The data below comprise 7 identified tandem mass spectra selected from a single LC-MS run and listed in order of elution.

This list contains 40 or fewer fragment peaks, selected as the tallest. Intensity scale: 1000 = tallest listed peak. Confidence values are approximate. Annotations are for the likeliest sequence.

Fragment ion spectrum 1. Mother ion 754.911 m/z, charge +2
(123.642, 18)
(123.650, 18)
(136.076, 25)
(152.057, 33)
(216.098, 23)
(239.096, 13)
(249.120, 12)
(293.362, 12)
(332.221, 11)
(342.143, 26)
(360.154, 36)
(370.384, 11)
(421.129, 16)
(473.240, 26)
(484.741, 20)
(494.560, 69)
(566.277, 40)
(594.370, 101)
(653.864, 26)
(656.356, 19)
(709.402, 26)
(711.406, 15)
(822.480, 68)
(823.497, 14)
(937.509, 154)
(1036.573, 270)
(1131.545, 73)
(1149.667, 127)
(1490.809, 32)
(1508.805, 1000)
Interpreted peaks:
m/z 594.370: y4
m/z 709.402: y5
m/z 822.480: y6
m/z 937.509: y7
m/z 1036.573: y8
m/z 1149.667: y9
m/z 360.154: b4
m/z 473.240: b5
m/z 342.143: b4-H2O
m/z 1508.805: parent
m/z 136.076: Y immonium
Possible sequences:
  SGSQIVDIDKRKY - secure, 99%
Modifications: none; Cleavages seen: 6 of 12; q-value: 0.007; Source protein: Gamma-aminobutyric acid receptor-associated protein-like 2 (GABARAPL2, P60520); Observed mass: 1507.807 Da; Order not shown by the fragments: S1-Q4, K10-Y13

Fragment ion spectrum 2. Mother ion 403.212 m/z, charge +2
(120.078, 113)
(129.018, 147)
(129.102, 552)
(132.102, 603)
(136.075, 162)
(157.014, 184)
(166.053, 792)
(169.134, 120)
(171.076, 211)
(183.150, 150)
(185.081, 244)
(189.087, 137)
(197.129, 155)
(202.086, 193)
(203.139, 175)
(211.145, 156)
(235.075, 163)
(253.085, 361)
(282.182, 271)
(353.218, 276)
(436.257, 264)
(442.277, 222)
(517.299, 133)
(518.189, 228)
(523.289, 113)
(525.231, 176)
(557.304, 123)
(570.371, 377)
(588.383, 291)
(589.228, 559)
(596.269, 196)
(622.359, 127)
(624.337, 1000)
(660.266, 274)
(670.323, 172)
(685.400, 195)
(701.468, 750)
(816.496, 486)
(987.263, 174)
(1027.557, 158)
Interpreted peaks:
m/z 166.053: y1
m/z 253.085: y2
m/z 197.129: b2
m/z 189.087: y2-CH4SO
m/z 235.075: y2-H2O
m/z 622.359: b7-H2O
m/z 169.134: a2
Possible sequences:
  VPLAATSM(+15.99) - probable, 90%
Modifications: oxidation on M8; Cleavages seen: 3 of 7; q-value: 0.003; Source protein: OCIA domain-containing protein 1 (OCIAD1, Q9NX40); Observed mass: 804.409 Da; Order not shown by the fragments: V1-P2, L3-T6

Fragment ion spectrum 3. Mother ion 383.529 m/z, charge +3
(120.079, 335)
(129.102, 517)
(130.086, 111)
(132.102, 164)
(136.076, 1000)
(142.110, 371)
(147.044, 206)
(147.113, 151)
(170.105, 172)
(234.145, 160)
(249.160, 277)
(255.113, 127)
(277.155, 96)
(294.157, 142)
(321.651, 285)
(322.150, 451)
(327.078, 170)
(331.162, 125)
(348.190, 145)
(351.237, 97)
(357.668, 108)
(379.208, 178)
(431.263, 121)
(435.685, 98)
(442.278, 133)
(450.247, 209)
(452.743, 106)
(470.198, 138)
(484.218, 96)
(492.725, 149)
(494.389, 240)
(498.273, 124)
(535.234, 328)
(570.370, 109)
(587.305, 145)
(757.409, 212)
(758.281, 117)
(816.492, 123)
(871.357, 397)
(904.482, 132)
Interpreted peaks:
m/z 450.247: y3
m/z 587.305: y4
m/z 294.157: y4^2+
m/z 757.409: y6
m/z 379.208: y6^2+
m/z 904.482: y7
m/z 452.743: y7^2+
m/z 498.273: b5-CH4SO
m/z 120.079: F immonium
Possible sequences:
  M(+15.99)PFGLHRQF - secure, 99%
Modifications: oxidation on M1; Cleavages seen: 4 of 8; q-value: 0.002; Source protein: DNA-directed RNA polymerase I subunit RPA1 (POLR1A, O95602); Observed mass: 1147.565 Da; Order not shown by the fragments: M1-P2, G4-L5, R7-F9

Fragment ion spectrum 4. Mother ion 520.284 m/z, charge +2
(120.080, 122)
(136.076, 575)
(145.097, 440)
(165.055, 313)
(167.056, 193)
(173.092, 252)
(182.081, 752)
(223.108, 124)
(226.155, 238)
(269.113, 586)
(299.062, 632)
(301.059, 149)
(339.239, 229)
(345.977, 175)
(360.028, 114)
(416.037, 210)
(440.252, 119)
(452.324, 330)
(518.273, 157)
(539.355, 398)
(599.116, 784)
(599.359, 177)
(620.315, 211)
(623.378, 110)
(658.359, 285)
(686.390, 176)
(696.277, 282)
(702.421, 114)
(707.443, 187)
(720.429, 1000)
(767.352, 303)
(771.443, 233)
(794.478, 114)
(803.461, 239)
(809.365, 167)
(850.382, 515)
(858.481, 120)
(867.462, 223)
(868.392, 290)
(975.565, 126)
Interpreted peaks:
m/z 182.081: y1
m/z 269.113: y2
m/z 623.378: y5
m/z 720.429: y6
m/z 867.462: y7
m/z 173.092: b2
m/z 658.359: b6
m/z 771.443: b7
m/z 858.481: b8
m/z 702.421: y6-H2O
m/z 803.461: y7-CH4SO
m/z 707.443: b7-CH4SO
m/z 794.478: b8-CH4SO
m/z 145.097: a2
m/z 339.239: int. PKL
m/z 452.324: int. PKLL
m/z 539.355: int. PKLLS
m/z 136.076: Y immonium
Possible sequences:
  TAM(+15.99)PKLLSY - secure, 99%
Modifications: oxidation on M3; Cleavages seen: 6 of 8; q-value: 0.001; Source protein: snRNA-activating protein complex subunit 1 (SNAPC1, Q16533); Observed mass: 1038.553 Da; Order not shown by the fragments: T1-A2, K5-L6

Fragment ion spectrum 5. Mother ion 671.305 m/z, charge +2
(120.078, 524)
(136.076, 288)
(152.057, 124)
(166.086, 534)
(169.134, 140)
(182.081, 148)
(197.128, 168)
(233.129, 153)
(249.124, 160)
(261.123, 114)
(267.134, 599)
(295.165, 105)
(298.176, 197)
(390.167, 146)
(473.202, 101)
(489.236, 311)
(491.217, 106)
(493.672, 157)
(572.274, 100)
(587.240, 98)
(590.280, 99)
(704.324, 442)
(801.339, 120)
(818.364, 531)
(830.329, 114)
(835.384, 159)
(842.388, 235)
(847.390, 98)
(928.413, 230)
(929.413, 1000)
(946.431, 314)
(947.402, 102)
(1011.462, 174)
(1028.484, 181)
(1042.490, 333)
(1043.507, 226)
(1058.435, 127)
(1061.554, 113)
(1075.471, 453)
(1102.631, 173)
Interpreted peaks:
m/z 166.086: y1
m/z 267.134: y2
m/z 197.128: b2
m/z 489.236: b4
m/z 590.280: b5
m/z 704.324: b6
m/z 818.364: b7
m/z 946.431: b8
m/z 1075.471: b9
m/z 249.124: y2-H2O
m/z 572.274: b5-H2O
m/z 801.339: b7-NH3
m/z 928.413: b8-H2O
m/z 929.413: b8-NH3
m/z 1058.435: b9-NH3
m/z 169.134: a2
m/z 233.129: int. PY-CO
m/z 261.123: int. PY
m/z 390.167: int. PYE
m/z 473.202: int. NQET
m/z 491.217: int. PYET
m/z 120.078: F immonium
m/z 136.076: Y immonium
Possible sequences:
  VPYETNNQETF - probable, 95%
Modifications: none; Cleavages seen: 8 of 10; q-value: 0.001; Source protein: Ectonucleoside triphosphate diphosphohydrolase 1 (ENTPD1, P49961); Observed mass: 1340.595 Da; Order not shown by the fragments: V1-P2, Y3-E4

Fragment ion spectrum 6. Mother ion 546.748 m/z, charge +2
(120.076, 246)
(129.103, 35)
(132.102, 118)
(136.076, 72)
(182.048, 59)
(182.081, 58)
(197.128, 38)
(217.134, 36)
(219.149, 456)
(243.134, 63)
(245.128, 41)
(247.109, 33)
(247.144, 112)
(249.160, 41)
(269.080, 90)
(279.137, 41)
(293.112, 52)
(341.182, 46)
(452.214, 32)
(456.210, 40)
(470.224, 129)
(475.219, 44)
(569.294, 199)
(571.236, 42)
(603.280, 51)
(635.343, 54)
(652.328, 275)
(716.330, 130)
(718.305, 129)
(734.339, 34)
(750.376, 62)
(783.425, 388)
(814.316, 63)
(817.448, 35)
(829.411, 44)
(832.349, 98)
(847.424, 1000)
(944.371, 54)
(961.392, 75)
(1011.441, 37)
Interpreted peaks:
m/z 132.102: y1
m/z 245.128: b2
m/z 475.219: b4
m/z 603.280: b5
m/z 718.305: b6
m/z 832.349: b7
m/z 961.392: b8
m/z 243.134: y2-H2O
m/z 944.371: b8-NH3
m/z 217.134: a2
Possible sequences:
  FPTEQDNEI - secure, 99%
Modifications: none; Cleavages seen: 6 of 8; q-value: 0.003; Source protein: Adenylosuccinate synthetase isozyme 2 (ADSS2, P30520); Observed mass: 1091.481 Da; Order not shown by the fragments: F1-P2, T3-E4

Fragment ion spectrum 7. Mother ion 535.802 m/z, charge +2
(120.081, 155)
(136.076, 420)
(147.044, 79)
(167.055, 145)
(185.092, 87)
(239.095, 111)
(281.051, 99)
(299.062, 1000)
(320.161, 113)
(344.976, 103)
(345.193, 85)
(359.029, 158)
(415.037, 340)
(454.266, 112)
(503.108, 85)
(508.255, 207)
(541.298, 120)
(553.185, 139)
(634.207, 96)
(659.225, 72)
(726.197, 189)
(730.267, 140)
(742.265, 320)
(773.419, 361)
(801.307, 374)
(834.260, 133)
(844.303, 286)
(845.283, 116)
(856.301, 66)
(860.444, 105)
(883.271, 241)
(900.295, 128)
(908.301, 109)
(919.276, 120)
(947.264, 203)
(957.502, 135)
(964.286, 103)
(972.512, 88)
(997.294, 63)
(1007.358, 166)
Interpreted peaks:
m/z 320.161: y3
m/z 773.419: y7
m/z 860.444: y8
m/z 957.502: y9
m/z 120.081: F immonium
Possible sequences:
  LPSPDKLPGF - probable, 90%
Modifications: none; Cleavages seen: 4 of 9; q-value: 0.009; Source protein: Ubiquitin-like modifier-activating enzyme 1 (UBA1, P22314); Observed mass: 1069.589 Da; Order not shown by the fragments: P4-L7, P8-F10

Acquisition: The origin of the sample is Homo sapiens. Conditions of this sample: strain: C1R.B*35:01; material: B-lymphoblastoid cells; genotype: transfected with HLA-B*35:01; treatment: uninfected; extract: HLA class I peptides immunopurified with W6/32 antibody; fraction: pool 3. The peptides were not produced by a protease digestion step. These spectra were measured on Q Exactive.